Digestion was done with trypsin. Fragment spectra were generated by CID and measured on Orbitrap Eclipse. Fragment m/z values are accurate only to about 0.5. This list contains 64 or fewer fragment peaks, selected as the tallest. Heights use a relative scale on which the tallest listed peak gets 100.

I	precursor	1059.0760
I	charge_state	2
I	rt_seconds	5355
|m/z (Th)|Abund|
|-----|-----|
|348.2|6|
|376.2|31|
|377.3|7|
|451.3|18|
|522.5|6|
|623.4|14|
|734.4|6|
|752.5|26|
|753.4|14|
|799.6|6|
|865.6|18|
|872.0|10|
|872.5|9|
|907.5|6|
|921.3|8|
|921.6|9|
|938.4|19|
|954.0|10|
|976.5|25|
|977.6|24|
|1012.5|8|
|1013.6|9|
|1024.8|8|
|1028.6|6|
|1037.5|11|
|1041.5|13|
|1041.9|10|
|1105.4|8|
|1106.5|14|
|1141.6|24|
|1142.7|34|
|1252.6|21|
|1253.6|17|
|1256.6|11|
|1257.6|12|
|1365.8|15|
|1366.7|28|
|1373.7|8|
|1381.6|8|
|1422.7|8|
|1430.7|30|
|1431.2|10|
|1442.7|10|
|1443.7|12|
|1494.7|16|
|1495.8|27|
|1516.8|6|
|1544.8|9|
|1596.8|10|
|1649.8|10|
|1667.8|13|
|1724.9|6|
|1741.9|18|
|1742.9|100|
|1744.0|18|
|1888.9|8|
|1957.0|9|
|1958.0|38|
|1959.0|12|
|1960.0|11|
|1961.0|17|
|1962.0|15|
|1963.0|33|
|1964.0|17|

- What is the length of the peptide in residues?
  Length: 13 residues.

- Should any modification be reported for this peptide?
  Yes, record a TMTpro tag on the N-terminus and a TMTpro tag on K13.

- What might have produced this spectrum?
  [+304.2071]-APTTWDEFIETAK[+304.2071]
Certainty: 99%

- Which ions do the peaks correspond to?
  * 348.2 = a1
* 376.2 = b1
* 377.3 = b1 isotope
* 451.3 = y1
* 522.5 = y2
* 623.4 = y3
* 734.4 = y4-H2O
* 752.5 = y4
* 753.4 = y4 isotope
* 865.6 = y5
* 976.5 = b6
* 1012.5 = y6
* 1105.4 = b7
* 1141.6 = y7
* 1252.6 = b8
* 1253.6 = b8 isotope
* 1256.6 = y8
* 1365.8 = b9
* 1442.7 = y9
* 1494.7 = b10
* 1724.9 = y12-NH3
* 1741.9 = y12

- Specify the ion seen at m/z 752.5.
  Identity of m/z 752.5: y4 - the last 4 residues (ETAK), charge 1+.

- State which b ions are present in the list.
  b1, b6, b7, b8, b9 and b10.

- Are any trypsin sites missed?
  No.